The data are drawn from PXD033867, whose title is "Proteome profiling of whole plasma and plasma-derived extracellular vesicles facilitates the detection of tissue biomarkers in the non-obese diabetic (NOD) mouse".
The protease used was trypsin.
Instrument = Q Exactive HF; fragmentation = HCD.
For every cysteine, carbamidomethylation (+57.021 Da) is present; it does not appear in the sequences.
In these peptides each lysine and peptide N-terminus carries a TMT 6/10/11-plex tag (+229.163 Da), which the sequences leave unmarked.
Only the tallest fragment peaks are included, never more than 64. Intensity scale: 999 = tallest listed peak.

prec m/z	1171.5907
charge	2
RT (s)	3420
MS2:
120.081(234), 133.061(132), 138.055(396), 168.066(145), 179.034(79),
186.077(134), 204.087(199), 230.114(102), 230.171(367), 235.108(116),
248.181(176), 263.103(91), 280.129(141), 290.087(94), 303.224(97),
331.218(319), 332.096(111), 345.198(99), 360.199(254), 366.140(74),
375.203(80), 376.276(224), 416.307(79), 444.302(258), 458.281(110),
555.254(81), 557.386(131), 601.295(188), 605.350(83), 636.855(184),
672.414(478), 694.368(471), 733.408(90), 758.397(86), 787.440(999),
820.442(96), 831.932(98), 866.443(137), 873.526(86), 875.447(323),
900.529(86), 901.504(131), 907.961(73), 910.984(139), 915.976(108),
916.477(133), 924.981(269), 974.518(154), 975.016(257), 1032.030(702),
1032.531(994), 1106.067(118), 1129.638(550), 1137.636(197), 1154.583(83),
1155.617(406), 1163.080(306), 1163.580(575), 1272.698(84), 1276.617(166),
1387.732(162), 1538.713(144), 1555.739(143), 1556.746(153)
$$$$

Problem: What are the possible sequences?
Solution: TILDDLRTDDQFSVVDFN
ID confidence: confident
Other candidates: none found

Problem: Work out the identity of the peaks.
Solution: 120.081 [imm F] | 133.061 [y_1] | 230.171 [tag ion] | 235.108 [int FS] | 263.103 [y_2-NH3] | 280.129 [y_2] | 303.224 [a_1] | 331.218 [b_1] | 416.307 [a_2] | 444.302 [b_2] | 557.386 [b_3] | 636.855 [b_9²⁺] | 672.414 [b_4] | 694.368 [b_10²⁺] | 758.397 [b_11²⁺] | 787.440 [b_5] | 831.932 [b_12²⁺] | 866.443 [b_13-H2O²⁺] | 875.447 [b_13²⁺] | 900.529 [b_6] | 915.976 [b_14-H2O²⁺] | 916.477 [b_14-NH3²⁺] | 924.981 [b_14²⁺] | 974.518 [b_15²⁺] | 975.016 [b_15²⁺ isotope] | 1032.030 [b_16²⁺] | 1032.531 [b_16²⁺ isotope] | 1163.080 [prec-NH3²⁺] | 1163.580 [prec-NH3²⁺ isotope] | 1272.698 [b_9] | 1387.732 [b_10] | 1538.713 [y_13-NH3] | 1555.739 [y_13] | 1556.746 [y_13 isotope]

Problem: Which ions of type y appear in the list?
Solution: y1, y2 and y13.

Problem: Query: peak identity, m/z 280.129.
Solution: Identity of m/z 280.129: y_2 - the last 2 residues (FN), charge 1+.

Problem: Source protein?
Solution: Inter-alpha-trypsin inhibitor heavy chain H2 (Itih2, Q61703), residues 335 to 352.

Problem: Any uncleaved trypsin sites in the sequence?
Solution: After R7; 1 in total.